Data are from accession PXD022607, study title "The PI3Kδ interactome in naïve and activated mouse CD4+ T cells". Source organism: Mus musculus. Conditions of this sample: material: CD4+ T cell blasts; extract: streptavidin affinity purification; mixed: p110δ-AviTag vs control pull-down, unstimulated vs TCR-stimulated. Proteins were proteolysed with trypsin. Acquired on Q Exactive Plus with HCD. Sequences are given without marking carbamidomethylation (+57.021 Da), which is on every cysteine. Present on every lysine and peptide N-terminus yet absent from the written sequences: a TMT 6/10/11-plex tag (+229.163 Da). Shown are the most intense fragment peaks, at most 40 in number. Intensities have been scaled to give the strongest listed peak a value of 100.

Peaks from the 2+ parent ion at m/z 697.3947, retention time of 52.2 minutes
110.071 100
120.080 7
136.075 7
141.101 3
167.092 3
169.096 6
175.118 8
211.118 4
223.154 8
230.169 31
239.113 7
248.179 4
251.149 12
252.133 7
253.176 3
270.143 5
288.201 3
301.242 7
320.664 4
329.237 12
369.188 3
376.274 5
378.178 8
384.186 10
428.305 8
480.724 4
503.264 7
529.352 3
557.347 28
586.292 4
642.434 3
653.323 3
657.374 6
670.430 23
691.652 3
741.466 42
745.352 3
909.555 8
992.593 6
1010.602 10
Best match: VVEIAPATHLD (very strong)
Molecular formula: C60[13C]4H105N14[15N]O19
Precursor error: -4.8 ppm
Bond coverage: 7 of 10
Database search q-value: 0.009
Peptide ends: one end was not made by the enzyme
Order taken from the database: P6-A7, H9-D11
Ions assigned:
110.071 100 imm. H
120.080 7 ?
136.075 7 ?
141.101 3 int AP-CO
167.092 3 ?
169.096 6 int AP
175.118 8 ?
211.118 4 int TH-CO
223.154 8 int HL-CO
230.169 31 whole tag
239.113 7 int TH
248.179 4 ?
251.149 12 int HL
252.133 7 int PAT-H2O
253.176 3 ?
270.143 5 int PAT
288.201 3 ?
301.242 7 a1
320.664 4 ?
329.237 12 b1
369.188 3 ?
376.274 5 ?
378.178 8 ?
384.186 10 y3
428.305 8 b2
480.724 4 ?
503.264 7 ?
529.352 3 a3
557.347 28 b3
586.292 4 ?
642.434 3 a4
653.323 3 y6
657.374 6 ?
670.430 23 b4
691.652 3 ?
741.466 42 b5
745.352 3 ?
909.555 8 b7
992.593 6 b8-H2O
1010.602 10 b8